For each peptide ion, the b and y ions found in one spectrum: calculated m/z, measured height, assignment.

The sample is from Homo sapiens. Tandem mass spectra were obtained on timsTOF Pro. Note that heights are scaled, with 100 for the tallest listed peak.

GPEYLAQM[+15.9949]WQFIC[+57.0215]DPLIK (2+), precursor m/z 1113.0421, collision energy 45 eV
x:284.124 y:13 assignment:b3
x:373.281 y:13 assignment:y3
x:470.334 y:100 assignment:y4
x:560.271 y:27 assignment:b5
x:585.361 y:33 assignment:y5
x:631.309 y:30 assignment:b6
x:745.391 y:53 assignment:y6
x:759.367 y:28 assignment:b7
x:858.475 y:24 assignment:y7
x:906.403 y:22 assignment:b8
x:1005.544 y:31 assignment:y8
x:1092.482 y:6 assignment:b9
x:1133.602 y:11 assignment:y9
x:1319.682 y:5 assignment:y10
x:1466.717 y:21 assignment:y11
x:1480.693 y:25 assignment:b12

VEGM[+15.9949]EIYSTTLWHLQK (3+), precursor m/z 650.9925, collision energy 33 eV
x:229.118 y:22 assignment:b2
x:263.161 y:22 assignment:y4(2+)
x:275.171 y:19 assignment:y2
x:286.140 y:40 assignment:b3
x:388.255 y:32 assignment:y3
x:412.742 y:28 assignment:y6(2+)
x:433.175 y:26 assignment:b4
x:463.266 y:25 assignment:y7(2+)
x:513.790 y:19 assignment:y8(2+)
x:525.314 y:77 assignment:y4
x:557.306 y:20 assignment:y9(2+)
x:562.218 y:31 assignment:b5
x:638.838 y:47 assignment:y10(2+)
x:675.302 y:22 assignment:b6
x:695.380 y:22 assignment:y11(2+)
x:711.394 y:100 assignment:y5
x:759.901 y:7 assignment:y12(2+)
x:782.361 y:21 assignment:b13(2+)
x:824.478 y:16 assignment:y6
x:833.419 y:4 assignment:y13(2+)
x:838.365 y:24 assignment:b7
x:861.930 y:17 assignment:y14(2+)
x:925.397 y:4 assignment:b8
x:925.525 y:29 assignment:y7
x:926.451 y:42 assignment:y15(2+)
x:1026.573 y:10 assignment:y8
x:1113.605 y:36 assignment:y9
x:1276.668 y:25 assignment:y10
x:1389.753 y:9 assignment:y11

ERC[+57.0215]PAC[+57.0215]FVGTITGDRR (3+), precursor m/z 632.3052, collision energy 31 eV
x:286.151 y:56 assignment:b2
x:331.220 y:96 assignment:y2
x:359.204 y:42 assignment:y6(2+)
x:387.655 y:23 assignment:b6(2+)
x:409.728 y:100 assignment:y7(2+)
x:446.182 y:50 assignment:b3
x:446.247 y:73 assignment:y3
x:461.189 y:47 assignment:b7(2+)
x:487.773 y:44 assignment:y9(2+)
x:503.268 y:41 assignment:y4
x:510.723 y:73 assignment:b8(2+)
x:543.234 y:9 assignment:b4
x:561.307 y:29 assignment:y10(2+)
x:604.316 y:39 assignment:y5
x:614.271 y:100 assignment:b5
x:641.322 y:37 assignment:y11(2+)
x:676.841 y:39 assignment:y12(2+)
x:717.400 y:56 assignment:y6
x:725.367 y:60 assignment:y13(2+)
x:774.302 y:44 assignment:b6
x:805.382 y:42 assignment:y14(2+)
x:818.448 y:8 assignment:y7
x:860.898 y:37 assignment:b15(2+)
x:875.469 y:33 assignment:y8
x:921.371 y:43 assignment:b7
x:974.538 y:37 assignment:y9
x:1077.460 y:51 assignment:b9
x:1178.508 y:8 assignment:b10
x:1564.688 y:35 assignment:b14

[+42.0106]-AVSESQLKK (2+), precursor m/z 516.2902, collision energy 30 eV
x:275.208 y:34 assignment:y2
x:388.292 y:25 assignment:y3
x:516.230 y:30 assignment:b5
x:516.350 y:9 assignment:y4
x:603.382 y:87 assignment:y5
x:644.289 y:4 assignment:b6
x:732.425 y:38 assignment:y6
x:757.373 y:10 assignment:b7
x:819.457 y:100 assignment:y7
x:918.525 y:20 assignment:y8

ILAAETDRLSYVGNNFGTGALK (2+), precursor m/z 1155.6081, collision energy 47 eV
x:260.197 y:67 assignment:y2
x:298.213 y:64 assignment:b3
x:331.234 y:100 assignment:y3
x:388.255 y:74 assignment:y4
x:489.303 y:32 assignment:y5
x:498.292 y:42 assignment:b5
x:546.325 y:63 assignment:y6
x:714.367 y:60 assignment:b7
x:807.436 y:67 assignment:y8
x:921.479 y:36 assignment:y9
x:983.552 y:92 assignment:b9
x:1077.569 y:29 assignment:y11
x:1233.647 y:18 assignment:b11

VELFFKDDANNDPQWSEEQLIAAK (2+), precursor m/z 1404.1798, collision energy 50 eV
x:342.202 y:81 assignment:b3
x:402.271 y:77 assignment:y4
x:489.271 y:16 assignment:b4
x:515.355 y:100 assignment:y5
x:764.434 y:14 assignment:b6
x:772.456 y:57 assignment:y7
x:879.461 y:72 assignment:b7
x:988.531 y:19 assignment:y9
x:994.488 y:16 assignment:b8
x:1179.568 y:14 assignment:b10
x:1399.722 y:69 assignment:y12
x:1408.638 y:57 assignment:b12
x:1514.749 y:41 assignment:y13

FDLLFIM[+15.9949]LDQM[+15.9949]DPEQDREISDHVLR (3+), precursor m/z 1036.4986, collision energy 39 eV
x:263.103 y:32 assignment:b2
x:376.187 y:43 assignment:b3
x:489.271 y:100 assignment:b4
x:524.330 y:45 assignment:y4
x:562.812 y:28 assignment:y9(2+)
x:620.326 y:34 assignment:y10(2+)
x:636.339 y:55 assignment:b5
x:684.355 y:46 assignment:y11(2+)
x:726.389 y:16 assignment:y6
x:749.423 y:45 assignment:b6
x:797.403 y:31 assignment:y13(2+)
x:839.473 y:24 assignment:y7
x:854.916 y:13 assignment:y14(2+)
x:896.459 y:17 assignment:b7
x:928.434 y:27 assignment:y15(2+)
x:968.516 y:30 assignment:y8
x:992.463 y:32 assignment:y16(2+)
x:1009.543 y:33 assignment:b8
x:1049.977 y:26 assignment:y17(2+)
x:1106.519 y:20 assignment:y18(2+)
x:1124.570 y:15 assignment:b9
x:1124.617 y:12 assignment:y9
x:1180.036 y:50 assignment:y19(2+)
x:1236.578 y:37 assignment:y20(2+)
x:1292.583 y:16 assignment:b21(2+)
x:1310.113 y:22 assignment:y21(2+)
x:1361.112 y:6 assignment:b22(2+)
x:1514.691 y:7 assignment:b12